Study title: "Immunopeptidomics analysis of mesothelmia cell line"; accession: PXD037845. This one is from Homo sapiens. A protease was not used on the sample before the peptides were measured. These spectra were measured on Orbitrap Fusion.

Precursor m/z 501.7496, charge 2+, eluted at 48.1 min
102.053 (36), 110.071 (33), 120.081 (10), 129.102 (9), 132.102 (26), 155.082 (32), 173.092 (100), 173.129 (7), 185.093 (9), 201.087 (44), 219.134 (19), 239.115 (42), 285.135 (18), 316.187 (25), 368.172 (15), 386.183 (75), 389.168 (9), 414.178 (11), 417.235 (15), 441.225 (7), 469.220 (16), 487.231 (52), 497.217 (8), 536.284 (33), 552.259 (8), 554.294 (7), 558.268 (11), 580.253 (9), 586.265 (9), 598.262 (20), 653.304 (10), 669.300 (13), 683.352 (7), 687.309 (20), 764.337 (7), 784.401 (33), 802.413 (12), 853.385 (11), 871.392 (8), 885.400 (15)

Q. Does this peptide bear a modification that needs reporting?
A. No, none to report.

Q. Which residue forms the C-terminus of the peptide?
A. The residue is leucine or isoleucine (L/I).

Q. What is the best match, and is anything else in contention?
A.
1. AETFHTPSL - 99%

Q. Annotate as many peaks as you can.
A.
ion	m/z
imm. H	110.071
imm. F	120.081
y1	132.102
a2	173.092
int(PS)	185.093
b2	201.087
y2	219.134
int(HT)	239.115
int(FH)	285.135
y3	316.187
int(TFH-H2O)	368.172
int(TFH)	386.183
y4	417.235
int(TFHT)	487.231
y5-H2O	536.284
y5	554.294
a5	558.268
b5	586.265
b6-H2O	669.300
y6-H2O	683.352
b6	687.309
y7-H2O	784.401
y7	802.413
b8-H2O	853.385
b8	871.392

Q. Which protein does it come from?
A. TOX high mobility group box family member 4 (TOX4, O94842), residues 24 to 32.

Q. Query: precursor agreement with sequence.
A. The error is +2.8 ppm, given a calculated m/z of 501.7482.